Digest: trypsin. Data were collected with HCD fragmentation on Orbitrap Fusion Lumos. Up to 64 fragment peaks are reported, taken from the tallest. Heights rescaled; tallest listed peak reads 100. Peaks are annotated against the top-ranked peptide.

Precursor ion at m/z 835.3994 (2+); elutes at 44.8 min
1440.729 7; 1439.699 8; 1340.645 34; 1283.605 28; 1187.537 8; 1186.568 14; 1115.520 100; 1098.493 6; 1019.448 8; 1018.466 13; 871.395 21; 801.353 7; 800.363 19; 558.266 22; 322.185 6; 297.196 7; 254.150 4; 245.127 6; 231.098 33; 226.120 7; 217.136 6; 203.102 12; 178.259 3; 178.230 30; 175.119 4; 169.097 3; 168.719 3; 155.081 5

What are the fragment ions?
ion	m/z
y1	175.119
y2	322.185
y6	800.363
y7	871.395
y8	1018.466
y9	1115.520
y9++	558.266
y10	1186.568
y11	1283.605
y12	1340.645
y13	1439.699
b2	231.098
y9-NH3	1098.493
a2	203.102
internal GP	155.081
internal PA	169.097
internal PF-CO	217.136
internal GPA	226.120
internal PF	245.127
internal VGP	254.150

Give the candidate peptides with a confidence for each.
* TEVGPAPFAGYEEFR (99%)

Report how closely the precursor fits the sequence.
The calculated m/z equals 835.3965; accordingly, the error equals +3.5 ppm.